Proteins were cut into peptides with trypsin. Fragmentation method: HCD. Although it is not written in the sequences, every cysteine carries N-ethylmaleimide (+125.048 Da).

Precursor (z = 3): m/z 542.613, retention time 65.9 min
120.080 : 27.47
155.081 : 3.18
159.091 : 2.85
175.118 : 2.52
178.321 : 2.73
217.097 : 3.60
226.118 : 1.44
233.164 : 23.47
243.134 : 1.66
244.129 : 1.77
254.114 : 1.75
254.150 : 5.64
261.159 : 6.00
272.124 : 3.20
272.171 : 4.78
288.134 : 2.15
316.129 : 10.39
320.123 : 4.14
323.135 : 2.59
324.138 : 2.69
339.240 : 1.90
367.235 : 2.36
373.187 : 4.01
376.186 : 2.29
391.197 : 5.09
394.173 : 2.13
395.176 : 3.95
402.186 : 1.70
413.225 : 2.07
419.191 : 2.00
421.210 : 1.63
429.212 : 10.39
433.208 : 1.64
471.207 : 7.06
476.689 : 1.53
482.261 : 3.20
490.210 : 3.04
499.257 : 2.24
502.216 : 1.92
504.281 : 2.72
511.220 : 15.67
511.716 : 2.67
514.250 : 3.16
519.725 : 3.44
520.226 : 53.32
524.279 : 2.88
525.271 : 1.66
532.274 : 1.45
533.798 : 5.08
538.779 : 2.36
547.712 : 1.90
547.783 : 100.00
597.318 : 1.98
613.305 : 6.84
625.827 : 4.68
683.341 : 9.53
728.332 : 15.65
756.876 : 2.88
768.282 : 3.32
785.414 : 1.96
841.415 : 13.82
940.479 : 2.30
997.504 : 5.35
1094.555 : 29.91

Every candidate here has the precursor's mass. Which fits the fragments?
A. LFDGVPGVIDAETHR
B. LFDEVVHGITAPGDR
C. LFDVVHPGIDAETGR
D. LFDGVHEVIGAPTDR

A, that is, LFDGVPGVIDAETHR.

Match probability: 0.99
Peak assignments: y1 = 175.118, y3 = 413.225, y5 = 613.305, y6 = 728.332, y7 = 841.415, y7²⁺ = 421.210, y8 = 940.479, y9 = 997.504, y9²⁺ = 499.257, y10 = 1094.555, y10²⁺ = 547.783, y11²⁺ = 597.318, y12²⁺ = 625.827, y13²⁺ = 683.341, y14²⁺ = 756.876, b2 = 261.159, b3 = 376.186, b4 = 433.208, b5 = 532.274, b8 = 785.414, y10-H2O²⁺ = 538.779, a2 = 233.164, a5 = 504.281, int PG = 155.081, int GVP = 254.150, int DGV = 272.124, int FDG = 320.123, int PGVI = 367.235, int FDGV = 419.191, int PGVID = 482.261, imm F = 120.080